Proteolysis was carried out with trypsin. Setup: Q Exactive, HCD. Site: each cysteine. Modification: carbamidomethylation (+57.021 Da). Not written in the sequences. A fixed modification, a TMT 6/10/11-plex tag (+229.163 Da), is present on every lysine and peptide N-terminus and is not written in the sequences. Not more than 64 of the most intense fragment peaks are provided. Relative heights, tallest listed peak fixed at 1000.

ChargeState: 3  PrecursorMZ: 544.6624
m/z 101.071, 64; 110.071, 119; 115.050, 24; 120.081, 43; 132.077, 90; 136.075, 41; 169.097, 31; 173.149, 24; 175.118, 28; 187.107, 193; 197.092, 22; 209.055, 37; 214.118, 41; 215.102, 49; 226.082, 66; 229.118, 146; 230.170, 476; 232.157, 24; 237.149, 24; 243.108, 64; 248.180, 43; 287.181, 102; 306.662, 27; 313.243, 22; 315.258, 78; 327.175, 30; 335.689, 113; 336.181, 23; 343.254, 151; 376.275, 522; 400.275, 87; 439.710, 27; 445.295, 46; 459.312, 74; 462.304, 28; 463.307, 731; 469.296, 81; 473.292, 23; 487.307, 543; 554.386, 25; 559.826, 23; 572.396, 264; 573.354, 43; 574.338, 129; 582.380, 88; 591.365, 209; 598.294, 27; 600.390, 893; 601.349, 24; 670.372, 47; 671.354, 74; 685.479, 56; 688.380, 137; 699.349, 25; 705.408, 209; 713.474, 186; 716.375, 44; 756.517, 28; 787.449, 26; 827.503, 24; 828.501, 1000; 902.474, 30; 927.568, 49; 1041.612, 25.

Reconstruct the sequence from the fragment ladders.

The precursor m/z of 544.6624 at charge 3+ translates to a neutral mass of 1630.965 Da.

Reading the y ions from the C-terminus, with water plus a proton (19.018) as the start:
y1 376.275: +357.257 = K(+229.16)
y2 463.307: +87.032 = S
y3 591.365: +128.058 = Q
y4 705.408: +114.043 = N
Delta (MH+ - last y): 926.56 = a gap, not read here

b series read N-terminus first; origin at a proton (1.007):
b1 343.254: +342.247 = L/I with the terminal +229.16
b2 400.275: +57.021 = G
b3 487.307: +87.032 = S
b4 600.390: +113.083 = L/I
b5 713.474: +113.084 = L/I
b6 828.501: +115.027 = D
b7 927.568: +99.067 = V
b8 1041.612: +114.044 = N
From the last b ion up to MH+ less water: 572.35 = a gap, not read here

The peptide in the match is IGSLIDVNQSK, at 1630.966 Da by calculation. Note that the steps do not separate L from I.

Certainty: confident
Interpreted peaks: [(376.275, "y1"), (463.307, "y2"), (232.157, "y2²⁺"), (591.365, "y3"), (705.408, "y4"), (343.254, "b1"), (400.275, "b2"), (487.307, "b3"), (600.390, "b4"), (713.474, "b5"), (828.501, "b6"), (927.568, "b7"), (1041.612, "b8"), (445.295, "y2-H2O"), (573.354, "y3-H2O"), (574.338, "y3-NH3"), (287.181, "y3-H2O²⁺"), (688.380, "y4-NH3"), (787.449, "y5-NH3"), (902.474, "y6-NH3"), (469.296, "b3-H2O"), (582.380, "b4-H2O"), (315.258, "a1"), (459.312, "a3"), (572.396, "a4"), (685.479, "a5"), (187.107, "internal DV-CO"), (214.118, "internal VN"), (215.102, "internal DV"), (229.118, "internal ID"), (243.108, "internal NQ"), (101.071, "immonium Q"), (230.170, "whole tag")]